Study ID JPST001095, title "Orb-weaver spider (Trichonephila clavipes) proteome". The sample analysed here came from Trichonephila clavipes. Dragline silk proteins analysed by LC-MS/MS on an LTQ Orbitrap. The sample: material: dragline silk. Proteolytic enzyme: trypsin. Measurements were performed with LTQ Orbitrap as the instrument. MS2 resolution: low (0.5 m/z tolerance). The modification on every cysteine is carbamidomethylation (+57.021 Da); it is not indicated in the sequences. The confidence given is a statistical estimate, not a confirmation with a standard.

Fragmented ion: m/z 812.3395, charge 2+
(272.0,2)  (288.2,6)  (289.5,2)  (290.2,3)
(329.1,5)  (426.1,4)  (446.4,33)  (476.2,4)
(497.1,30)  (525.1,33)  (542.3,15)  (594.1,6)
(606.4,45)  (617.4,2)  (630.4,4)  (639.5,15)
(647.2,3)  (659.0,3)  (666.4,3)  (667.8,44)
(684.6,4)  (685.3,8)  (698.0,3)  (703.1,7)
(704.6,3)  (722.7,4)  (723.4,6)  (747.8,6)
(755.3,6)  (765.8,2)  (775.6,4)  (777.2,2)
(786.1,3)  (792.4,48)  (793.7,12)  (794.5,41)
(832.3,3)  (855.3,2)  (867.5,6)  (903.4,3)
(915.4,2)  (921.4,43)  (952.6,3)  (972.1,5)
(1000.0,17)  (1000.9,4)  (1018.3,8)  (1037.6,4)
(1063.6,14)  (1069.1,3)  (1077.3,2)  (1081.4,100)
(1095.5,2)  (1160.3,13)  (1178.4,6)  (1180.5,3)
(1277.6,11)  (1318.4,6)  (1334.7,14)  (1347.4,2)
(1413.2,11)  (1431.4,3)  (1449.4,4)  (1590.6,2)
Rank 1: ECGPVCEWCGTLR [99%]
Mods: only the fixed ones
Molecular formula: C66H102N20O22S3
Calculated mass: 1622.6640 Da
Error: +0.3 ppm
Explained intensity: 68%
Cleavages seen: 11 of 12
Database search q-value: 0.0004
Protein match: TIL domain-containing protein (TNCV_4989841, A0A8X7BHG1)
Position in protein: 113-125
Observed mass: 1622.664 Da
Fragment annotation: 1081.4 y8, 792.4 y6, 606.4 y5, 667.8 y11²⁺, 921.4 y7, 446.4 y4, 525.1 b5-H2O, 639.5 y10²⁺, 1063.6 y8-H2O, 1334.7 y11, 1160.3 b9-H2O, 1277.6 y10, 685.3 b6-H2O, 1018.3 b8, 703.1 b6, 288.2 y2, 747.8 y12²⁺, 1178.4 b9, 1318.4 b11-H2O, 329.1 b3-H2O, 426.1 b4-H2O, 1449.4 b12, 903.4 y7-H2O, 1431.4 b12-H2O, 1180.5 y9, 290.2 b2, 832.3 b7, 272.0 b2-H2O